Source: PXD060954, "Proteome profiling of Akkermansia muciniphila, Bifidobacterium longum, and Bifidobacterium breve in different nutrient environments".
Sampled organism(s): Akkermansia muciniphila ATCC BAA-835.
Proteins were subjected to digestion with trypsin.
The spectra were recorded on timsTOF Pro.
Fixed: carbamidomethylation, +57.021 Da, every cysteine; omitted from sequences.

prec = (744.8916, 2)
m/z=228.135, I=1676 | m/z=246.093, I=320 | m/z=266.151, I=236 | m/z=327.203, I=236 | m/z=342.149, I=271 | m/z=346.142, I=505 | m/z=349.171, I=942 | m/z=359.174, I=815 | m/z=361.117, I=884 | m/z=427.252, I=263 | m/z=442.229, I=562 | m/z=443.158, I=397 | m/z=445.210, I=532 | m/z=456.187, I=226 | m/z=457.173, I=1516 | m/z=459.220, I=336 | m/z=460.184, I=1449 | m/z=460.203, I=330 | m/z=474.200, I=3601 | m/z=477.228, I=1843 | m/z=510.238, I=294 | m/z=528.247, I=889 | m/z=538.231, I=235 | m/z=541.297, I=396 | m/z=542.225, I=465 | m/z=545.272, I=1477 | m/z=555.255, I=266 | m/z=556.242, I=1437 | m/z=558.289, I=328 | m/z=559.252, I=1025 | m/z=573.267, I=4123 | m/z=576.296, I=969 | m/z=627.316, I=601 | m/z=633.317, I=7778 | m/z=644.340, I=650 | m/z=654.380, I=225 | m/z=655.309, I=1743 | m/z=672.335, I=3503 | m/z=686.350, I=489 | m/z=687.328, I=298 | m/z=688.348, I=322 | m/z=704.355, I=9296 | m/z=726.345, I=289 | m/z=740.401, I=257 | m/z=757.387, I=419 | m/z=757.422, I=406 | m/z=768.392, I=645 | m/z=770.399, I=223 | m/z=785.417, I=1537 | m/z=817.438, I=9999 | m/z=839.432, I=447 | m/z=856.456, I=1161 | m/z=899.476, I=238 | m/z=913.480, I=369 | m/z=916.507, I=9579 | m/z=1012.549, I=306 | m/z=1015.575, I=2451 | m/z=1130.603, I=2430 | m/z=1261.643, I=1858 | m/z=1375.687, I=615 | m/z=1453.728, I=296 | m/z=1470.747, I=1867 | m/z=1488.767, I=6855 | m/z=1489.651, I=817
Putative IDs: {"LNMDVVLAGVQSDK": 0.99}
Mods: none | Explained intensity: 90% | Protein match: DJ-1 family protein (Amuc_0946, B2UQP3) | Residues: 27-40 | Precursor neutral mass: 1487.769 Da | Order not fixed by the main ion series: S12-K14
Annotation: b2 (228.135); b3-17 (342.149); internal-MDV (346.142); y3 (349.171); b3 (359.174); internal-NMD (361.117); internal-DVVL (427.252); internal-MDVV (445.210); b4-18 (456.187); b4-17 (457.173); y4-18 (459.220); internal-NMDV (460.184); y4-17 (460.203); b4 (474.200); y4 (477.228); a5 (545.272); b5-18 (555.255); b5-17 (556.242); y5-18 (558.289); b5 (573.267); y5 (576.296); y6 (633.317); a6 (644.340); b6-17 (655.309); b6 (672.335); y7-18 (686.350); y7-17 (687.328); y13^2 (688.348); y7 (704.355); a7 (757.422); b7-17 (768.392); b7 (785.417); y8 (817.438); b8-17 (839.432); b8 (856.456); y9-17 (899.476); b9 (913.480); y9 (916.507); b10 (1012.549); y10 (1015.575); y11 (1130.603); y12 (1261.643); y13 (1375.687); parent (1488.767)